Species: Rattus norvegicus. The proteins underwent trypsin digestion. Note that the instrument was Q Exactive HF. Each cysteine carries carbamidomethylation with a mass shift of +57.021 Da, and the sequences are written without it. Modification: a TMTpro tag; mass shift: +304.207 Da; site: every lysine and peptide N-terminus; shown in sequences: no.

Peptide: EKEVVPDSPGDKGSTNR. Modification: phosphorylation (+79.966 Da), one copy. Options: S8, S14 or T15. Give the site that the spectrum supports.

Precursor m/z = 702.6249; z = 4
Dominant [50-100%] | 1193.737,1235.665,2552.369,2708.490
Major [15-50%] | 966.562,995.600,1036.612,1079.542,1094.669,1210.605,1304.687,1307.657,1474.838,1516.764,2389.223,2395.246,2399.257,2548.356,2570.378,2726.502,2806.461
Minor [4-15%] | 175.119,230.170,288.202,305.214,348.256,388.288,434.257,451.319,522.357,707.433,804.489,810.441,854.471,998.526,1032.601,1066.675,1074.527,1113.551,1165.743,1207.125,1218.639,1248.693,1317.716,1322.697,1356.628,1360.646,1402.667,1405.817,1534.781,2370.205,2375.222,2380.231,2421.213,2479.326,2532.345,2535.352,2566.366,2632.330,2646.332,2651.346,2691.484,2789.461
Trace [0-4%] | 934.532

S8, not S14, is consistent with y6 at 966.562 and y9 at 1235.665. Agreement with y6 at 966.562 and y9 at 1235.665 is found for S8 but not for T15. site: S8 | peptide: EKEVVPDS[Phospho]PGDKGSTNR.

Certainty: very strong
Marked peaks: y1 at 175.12; intact tag at 305.21; b1 at 434.26; y6 at 966.56; b3 at 995.60; a4 at 1066.68; b4 at 1094.67; a5 at 1165.74; b5 at 1193.74; y9-NH3 at 1218.64; y9 at 1235.67; y10-H3PO4 at 1304.69; y10 at 1402.67; b7 at 1405.82; b8-H3PO4 at 1474.84; y12-H3PO4 at 1516.76